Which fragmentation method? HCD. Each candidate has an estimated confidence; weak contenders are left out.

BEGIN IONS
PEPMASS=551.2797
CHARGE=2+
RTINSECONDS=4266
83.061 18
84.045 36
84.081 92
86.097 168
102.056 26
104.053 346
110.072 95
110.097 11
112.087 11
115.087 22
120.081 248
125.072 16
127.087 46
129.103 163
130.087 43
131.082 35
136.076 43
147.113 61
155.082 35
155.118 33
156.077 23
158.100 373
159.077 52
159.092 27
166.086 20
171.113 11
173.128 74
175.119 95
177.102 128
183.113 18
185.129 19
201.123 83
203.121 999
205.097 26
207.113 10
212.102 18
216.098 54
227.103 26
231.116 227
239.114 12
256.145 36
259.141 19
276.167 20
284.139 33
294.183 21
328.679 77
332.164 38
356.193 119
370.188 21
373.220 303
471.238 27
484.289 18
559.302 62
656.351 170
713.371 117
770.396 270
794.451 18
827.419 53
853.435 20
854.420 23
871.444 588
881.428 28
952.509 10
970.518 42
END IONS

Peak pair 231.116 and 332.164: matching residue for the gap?
A gap of 101.048 fits threonine (T), residue mass 101.048.

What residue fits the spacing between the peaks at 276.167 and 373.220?
Gap of 97.053 observed, consistent with residue mass 97.053 for proline (P).

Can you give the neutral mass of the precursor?
1100.545 Da; that is (m/z − 1.00728) times 2.

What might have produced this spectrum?
MVTGGPWPTR
How sure: confident, 99%

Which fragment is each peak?
y1 175.119, y2 276.167, y3 373.220, y4 559.302, y5 656.351, y5++ 328.679, y6 713.371, y7 770.396, y8 871.444, y9 970.518, b2 231.116, b3 332.164, y2-NH3 259.141, y3-NH3 356.193, y8-H2O 853.435, y8-NH3 854.420, y9-H2O 952.509, a2 203.121, internal GP-CO 127.087, internal TG-CO 131.082, internal GP 155.082, internal TG 159.077, internal VT-CO 173.128, internal VT-H2O 183.113, internal VT 201.123, internal GGP 212.102, internal TGG 216.098, internal PW-CO 256.145, internal PW 284.139, Imm-M 104.053, Imm-R-NH3 112.087, Imm-W 159.092

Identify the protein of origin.
Marginal zone B- and B1-cell-specific protein (MZB1, Q8WU39), residues 129 to 138.

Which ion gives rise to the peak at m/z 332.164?
The ion at m/z 332.164 is b3, corresponding to the first 3 residues (MVT), charge 1+.

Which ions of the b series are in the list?
b2 and b3.